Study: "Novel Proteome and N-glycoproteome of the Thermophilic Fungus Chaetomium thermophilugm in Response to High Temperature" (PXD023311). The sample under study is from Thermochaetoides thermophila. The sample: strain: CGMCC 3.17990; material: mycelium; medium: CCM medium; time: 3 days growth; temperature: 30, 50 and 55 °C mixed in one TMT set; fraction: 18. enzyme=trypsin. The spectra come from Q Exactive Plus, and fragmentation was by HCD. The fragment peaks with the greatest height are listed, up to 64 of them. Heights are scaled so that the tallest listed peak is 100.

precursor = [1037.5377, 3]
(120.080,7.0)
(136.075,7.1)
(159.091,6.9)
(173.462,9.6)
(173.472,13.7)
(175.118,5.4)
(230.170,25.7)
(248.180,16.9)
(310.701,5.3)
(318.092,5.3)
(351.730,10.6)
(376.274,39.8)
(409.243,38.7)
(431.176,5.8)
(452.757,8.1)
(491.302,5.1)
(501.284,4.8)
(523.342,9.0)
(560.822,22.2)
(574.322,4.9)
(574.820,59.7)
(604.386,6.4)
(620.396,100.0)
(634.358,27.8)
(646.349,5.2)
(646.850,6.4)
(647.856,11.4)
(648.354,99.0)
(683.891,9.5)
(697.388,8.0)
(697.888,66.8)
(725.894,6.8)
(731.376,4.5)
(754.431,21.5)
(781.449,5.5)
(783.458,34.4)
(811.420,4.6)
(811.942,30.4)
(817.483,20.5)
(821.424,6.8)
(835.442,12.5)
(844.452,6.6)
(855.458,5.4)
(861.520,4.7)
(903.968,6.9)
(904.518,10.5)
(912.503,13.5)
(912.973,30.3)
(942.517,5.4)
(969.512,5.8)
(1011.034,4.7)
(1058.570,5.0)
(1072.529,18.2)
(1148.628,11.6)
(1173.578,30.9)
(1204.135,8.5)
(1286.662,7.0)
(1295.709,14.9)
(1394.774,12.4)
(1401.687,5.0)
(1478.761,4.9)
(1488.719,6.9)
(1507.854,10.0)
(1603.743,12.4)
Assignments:
376.274	y_1 +K(tmt)
523.342	y_2 +F
620.396	y_3 +P
310.701	y_3 2+
783.458	y_4 +Y
912.503	y_5 +E
1072.529	y_6 +C(cam)
1173.578	y_7 +T
1286.662	y_8 +I
1401.687	y_9 +D
1488.719	y_10 +S
1603.743	y_11 +N(deam)
351.730	b_2 2+ +(tmt)-K(tmt)D
817.483	b_3 +D
409.243	b_3 2+
904.518	b_4 +S
452.757	b_4 2+
501.284	b_5 2+ +P
1148.628	b_6 +F
574.820	b_6 2+
1295.709	b_7 +F
648.354	b_7 2+
1394.774	b_8 +V
697.888	b_8 2+
1507.854	b_9 +L
754.431	b_9 2+
811.942	b_10 2+ +N(deam)
855.458	b_11 2+ +S
912.973	b_12 2+ +D
969.512	b_13 2+ +I
903.968	b_12-H2O 2+
1011.034	b_14-H2O 2+
318.092	int. DDS
431.176	int. LN(deam)SD
120.080	F immonium
136.075	Y immonium
230.170	whole tag
First choice: (tmt)-K(tmt)DDSPFFVLN(deam)SDITC(cam)EYPFK(tmt)
Probability correct: 0.99
Runners-up: none in contention
PTMs: a TMT 6/10/11-plex tag on the N-terminus, a TMT 6/10/11-plex tag on K1, deamidation on N10, carbamidomethylation on C15 and a TMT 6/10/11-plex tag on K20 | Backbone bonds with an ion: 18 of 19 | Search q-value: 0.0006 | Species: Chaetomium thermophilum | Order not shown by the fragments: K1-D2